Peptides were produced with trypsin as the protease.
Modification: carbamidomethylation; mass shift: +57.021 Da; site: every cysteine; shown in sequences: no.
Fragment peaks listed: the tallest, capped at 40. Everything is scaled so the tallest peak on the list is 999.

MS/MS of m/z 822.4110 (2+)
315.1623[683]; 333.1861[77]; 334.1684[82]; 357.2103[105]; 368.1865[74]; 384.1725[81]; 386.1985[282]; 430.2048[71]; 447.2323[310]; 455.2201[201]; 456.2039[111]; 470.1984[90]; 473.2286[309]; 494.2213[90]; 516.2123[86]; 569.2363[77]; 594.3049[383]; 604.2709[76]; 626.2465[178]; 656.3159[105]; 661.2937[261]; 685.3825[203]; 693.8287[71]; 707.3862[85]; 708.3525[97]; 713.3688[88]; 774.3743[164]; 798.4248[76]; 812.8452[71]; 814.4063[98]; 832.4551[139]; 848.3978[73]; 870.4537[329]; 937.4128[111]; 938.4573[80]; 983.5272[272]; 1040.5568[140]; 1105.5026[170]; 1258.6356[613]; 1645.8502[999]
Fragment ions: 333.1861 [y2]; 447.2323 [y3]; 594.3049 [y4]; 707.3862 [y5]; 870.4537 [y6]; 983.5272 [y7]; 1040.5568 [y8]; 1258.6356 [y10]; 315.1623 [b3]; 386.1985 [b4]; 473.2286 [b5]; 604.2709 [b6]; 661.2937 [b7]; 774.3743 [b8]; 430.2048 [y3-NH3]; 656.3159 [y11-H2O^2+]; 713.3688 [y12-NH3^2+]; 368.1865 [b4-H2O]; 455.2201 [b5-H2O]; 456.2039 [b5-NH3]
Candidate sequences: {"SNLASMGIYIFNWK": "almost certain"}
Elemental formula: C77H114N18O20S
Calculated monoisotopic mass: 1642.8177 Da
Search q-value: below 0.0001
Neutral mass: 1642.807 Da